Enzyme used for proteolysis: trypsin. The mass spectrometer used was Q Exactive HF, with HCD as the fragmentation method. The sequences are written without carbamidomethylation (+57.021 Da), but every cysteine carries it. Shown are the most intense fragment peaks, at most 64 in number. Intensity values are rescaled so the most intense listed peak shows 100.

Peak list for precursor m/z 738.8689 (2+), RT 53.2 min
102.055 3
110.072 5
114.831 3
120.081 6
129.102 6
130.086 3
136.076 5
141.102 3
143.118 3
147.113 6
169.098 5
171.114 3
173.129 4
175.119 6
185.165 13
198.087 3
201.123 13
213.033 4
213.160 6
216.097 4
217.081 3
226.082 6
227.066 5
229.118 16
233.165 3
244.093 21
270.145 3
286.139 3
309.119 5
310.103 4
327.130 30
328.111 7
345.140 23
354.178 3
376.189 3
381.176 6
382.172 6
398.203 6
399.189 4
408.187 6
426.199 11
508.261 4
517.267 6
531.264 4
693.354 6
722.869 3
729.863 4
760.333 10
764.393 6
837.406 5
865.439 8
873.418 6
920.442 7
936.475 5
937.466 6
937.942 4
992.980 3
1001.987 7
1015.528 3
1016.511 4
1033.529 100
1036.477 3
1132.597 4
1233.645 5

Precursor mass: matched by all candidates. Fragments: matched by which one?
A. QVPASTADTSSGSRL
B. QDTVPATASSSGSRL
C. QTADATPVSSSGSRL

Chosen: B (QDTVPATASSSGSRL).

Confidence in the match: almost certain
Peak labels: [(1033.529, "y11"), (327.130, "b3-18"), (345.140, "b3"), (244.093, "b2"), (201.123, "int TV"), (426.199, "b4-18"), (865.439, "y9"), (328.111, "b3-17"), (693.354, "y7"), (226.082, "b2-18"), (517.267, "y11^2"), (764.393, "y8"), (1233.645, "y13"), (936.475, "y10"), (169.098, "int PA"), (227.066, "b2-17"), (729.863, "precursor-18^2"), (1016.511, "y11-17"), (173.129, "int TV-28"), (1132.597, "y12"), (216.097, "a2"), (508.261, "y11-18^2"), (217.081, "int DT"), (270.145, "int PAT"), (141.102, "int PA-28")]